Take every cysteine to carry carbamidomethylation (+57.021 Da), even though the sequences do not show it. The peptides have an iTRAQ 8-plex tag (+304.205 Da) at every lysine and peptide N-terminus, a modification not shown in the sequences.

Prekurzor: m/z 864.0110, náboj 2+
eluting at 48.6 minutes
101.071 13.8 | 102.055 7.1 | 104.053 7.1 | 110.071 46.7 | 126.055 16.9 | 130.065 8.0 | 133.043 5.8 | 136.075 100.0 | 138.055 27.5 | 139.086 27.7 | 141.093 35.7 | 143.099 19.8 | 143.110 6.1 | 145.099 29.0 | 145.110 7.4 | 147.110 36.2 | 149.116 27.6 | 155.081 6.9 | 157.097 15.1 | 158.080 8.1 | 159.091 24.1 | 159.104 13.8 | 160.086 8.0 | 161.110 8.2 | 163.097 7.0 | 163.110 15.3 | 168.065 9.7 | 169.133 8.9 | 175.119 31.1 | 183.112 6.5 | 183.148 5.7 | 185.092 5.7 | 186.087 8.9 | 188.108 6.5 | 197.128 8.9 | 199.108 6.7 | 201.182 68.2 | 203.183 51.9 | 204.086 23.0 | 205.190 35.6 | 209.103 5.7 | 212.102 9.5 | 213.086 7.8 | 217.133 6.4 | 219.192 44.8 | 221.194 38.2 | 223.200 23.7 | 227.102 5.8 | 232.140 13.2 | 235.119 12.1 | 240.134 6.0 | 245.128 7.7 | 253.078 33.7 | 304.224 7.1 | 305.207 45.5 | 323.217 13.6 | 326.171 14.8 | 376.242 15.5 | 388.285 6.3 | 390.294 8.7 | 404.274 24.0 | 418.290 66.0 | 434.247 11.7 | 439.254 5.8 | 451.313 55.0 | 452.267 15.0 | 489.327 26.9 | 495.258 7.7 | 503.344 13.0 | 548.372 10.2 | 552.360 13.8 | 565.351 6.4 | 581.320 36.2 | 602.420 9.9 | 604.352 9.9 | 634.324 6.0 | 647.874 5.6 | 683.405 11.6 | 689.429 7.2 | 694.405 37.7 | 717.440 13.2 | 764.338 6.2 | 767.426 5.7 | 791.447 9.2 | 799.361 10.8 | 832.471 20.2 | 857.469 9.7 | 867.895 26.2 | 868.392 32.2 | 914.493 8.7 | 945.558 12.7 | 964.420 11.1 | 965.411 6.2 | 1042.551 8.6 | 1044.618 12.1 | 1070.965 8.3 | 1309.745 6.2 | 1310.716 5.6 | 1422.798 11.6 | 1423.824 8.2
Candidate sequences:
* IAIDDLVMTK: 99%
Modifications: only the fixed ones
Elemental formula: C63[13C]14H135N17[15N]2O22S
Error: -5.0 ppm
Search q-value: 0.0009
Neutral mass: 1726.007 Da
Residues whose order the peaks leave open: none
What each peak is:
b1	418.290
y1	451.313
b2	489.327
b5	832.471
y2	552.360
b4	717.440
b6	945.558
b7	1044.618
y3	683.405
b3	602.420
a1	390.294
immonium M	104.053
y9	1309.745

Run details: Sampled organism(s): Penaeus vannamei. Recorded for this sample: material: hepatopancreas; treatment: white spot syndrome virus infection; time: 12 h post infection. The sample was digested using trypsin. The instrument used was Q Exactive HF.